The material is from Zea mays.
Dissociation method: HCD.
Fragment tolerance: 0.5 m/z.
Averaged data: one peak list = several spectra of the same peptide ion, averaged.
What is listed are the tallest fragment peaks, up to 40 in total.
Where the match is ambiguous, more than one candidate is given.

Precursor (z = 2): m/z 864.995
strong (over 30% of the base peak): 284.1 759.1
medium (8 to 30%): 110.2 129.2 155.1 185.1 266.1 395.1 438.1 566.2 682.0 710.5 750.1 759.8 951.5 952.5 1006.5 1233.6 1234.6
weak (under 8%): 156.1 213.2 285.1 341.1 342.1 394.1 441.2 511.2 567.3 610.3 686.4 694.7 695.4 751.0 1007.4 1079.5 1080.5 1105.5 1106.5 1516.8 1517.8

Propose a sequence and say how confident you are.
VIPGPGEKPMIVVQHK
Match confidence: 99%
Other possibilities: none close

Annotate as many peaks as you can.
H immonium (110.2); y1-H2O (129.2); a2 (185.1); b2 (213.2); y2-H2O (266.1); y2 (284.1); y3-H2O (394.1); y3-NH3 (395.1); b9++ (438.1); y4 (511.2); y5 (610.3); y12++ (682.0); y13++ (710.5); y14-H2O++ (750.1); y14++ (759.1); y8 (951.5); y8 13C (952.5); b10 (1006.5); b10 13C (1007.4); y9 (1079.5); y9 13C (1080.5); y14 (1516.8); y14 13C (1517.8)

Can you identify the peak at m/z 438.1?
The m/z 438.1 peak is b9++, meaning the first 9 residues (VIPGPGEKP), charge 2+.